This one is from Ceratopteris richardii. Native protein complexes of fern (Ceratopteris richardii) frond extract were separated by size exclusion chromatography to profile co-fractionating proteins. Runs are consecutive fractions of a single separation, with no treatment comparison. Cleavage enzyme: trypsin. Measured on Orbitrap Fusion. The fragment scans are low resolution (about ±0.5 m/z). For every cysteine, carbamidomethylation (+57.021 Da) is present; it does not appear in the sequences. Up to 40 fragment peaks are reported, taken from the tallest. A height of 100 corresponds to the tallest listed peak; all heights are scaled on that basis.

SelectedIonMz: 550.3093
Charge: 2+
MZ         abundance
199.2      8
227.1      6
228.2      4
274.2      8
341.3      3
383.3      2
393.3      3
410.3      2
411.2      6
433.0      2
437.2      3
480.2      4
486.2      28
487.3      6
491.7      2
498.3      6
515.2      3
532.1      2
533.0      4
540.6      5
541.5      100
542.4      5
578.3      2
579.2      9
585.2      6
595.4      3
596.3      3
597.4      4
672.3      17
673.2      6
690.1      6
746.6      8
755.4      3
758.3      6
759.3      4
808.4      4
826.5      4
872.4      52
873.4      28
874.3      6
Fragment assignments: y2 (274.2), b4-H2O (410.3), b4-NH3 (411.2), y4 (486.2), b5 (515.2), precursor-H2O++ (541.5), y5 (585.2), b6-H2O (596.3), y6 (672.3), y6 M+1 (673.2), b8-H2O (808.4), b8 (826.5), y8 (872.4), y8 M+1 (873.4)
Sequence: QVTVSVPDVR, 0.99
Elemental formula: C47H82N14O16
Theoretical neutral mass: 1098.6033 Da
Error: +0.7 ppm
Intensity explained: 70%
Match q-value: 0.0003
Measured neutral mass: 1098.604 Da
Order not fixed by the main ion series: Q1-V2, T3-V4, P7-D8, V9-R10